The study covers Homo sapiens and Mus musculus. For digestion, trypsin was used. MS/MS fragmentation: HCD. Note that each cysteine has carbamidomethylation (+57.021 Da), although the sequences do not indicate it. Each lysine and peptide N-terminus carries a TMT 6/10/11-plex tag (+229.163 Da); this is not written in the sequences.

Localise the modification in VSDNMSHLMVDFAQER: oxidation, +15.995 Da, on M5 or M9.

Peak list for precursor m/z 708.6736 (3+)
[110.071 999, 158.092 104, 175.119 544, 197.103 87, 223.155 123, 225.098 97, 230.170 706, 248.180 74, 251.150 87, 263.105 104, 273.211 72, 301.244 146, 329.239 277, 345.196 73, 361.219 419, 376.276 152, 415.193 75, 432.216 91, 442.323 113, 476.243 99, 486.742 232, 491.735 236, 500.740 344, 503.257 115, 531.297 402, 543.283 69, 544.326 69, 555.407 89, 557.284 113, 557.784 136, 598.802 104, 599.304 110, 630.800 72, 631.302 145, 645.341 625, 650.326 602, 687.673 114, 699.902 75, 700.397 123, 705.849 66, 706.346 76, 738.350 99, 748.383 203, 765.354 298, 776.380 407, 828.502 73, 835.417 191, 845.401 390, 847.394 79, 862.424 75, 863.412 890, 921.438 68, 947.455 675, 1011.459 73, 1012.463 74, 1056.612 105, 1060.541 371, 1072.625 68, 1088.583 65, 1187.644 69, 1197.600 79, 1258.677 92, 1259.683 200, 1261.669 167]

With the modification on M9 there is a fit to b7^2 at 500.740, b5 at 776.380 and b6 at 863.412; with it on M5 there is not. Assigned site M9: VSDNMSHLM[+15.9949]VDFAQER.

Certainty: 0.99
Fragment annotation: y1 = 175.119 | y3 = 432.216 | y4 = 503.257 | y5 = 650.326 | y6 = 765.354 | y8 = 1011.459 | y10^2 = 631.302 | b1 = 329.239 | b3 = 531.297 | b4 = 645.341 | b5 = 776.380 | b6 = 863.412 | b7^2 = 500.740 | b8^2 = 557.284 | b9^2 = 630.800 | y1-NH3 = 158.092 | y3-NH3 = 415.193 | y7-NH3 = 847.394 | y8-CH4SO = 947.455 | y9-CH4SO = 1060.541 | y10-CH4SO = 1197.600 | y10-CH4SO^2 = 599.304 | b6-H2O = 845.401 | b7-H2O^2 = 491.735 | a1 = 301.244 | a5 = 748.383 | a6 = 835.417 | int. SH-CO = 197.103 | int. HL-CO = 223.155 | int. SH = 225.098 | int. HL = 251.150 | int. DF = 263.105 | imm H = 110.071 | whole tag = 230.170 | b8^2 13C = 557.784 | y8 13C = 1012.463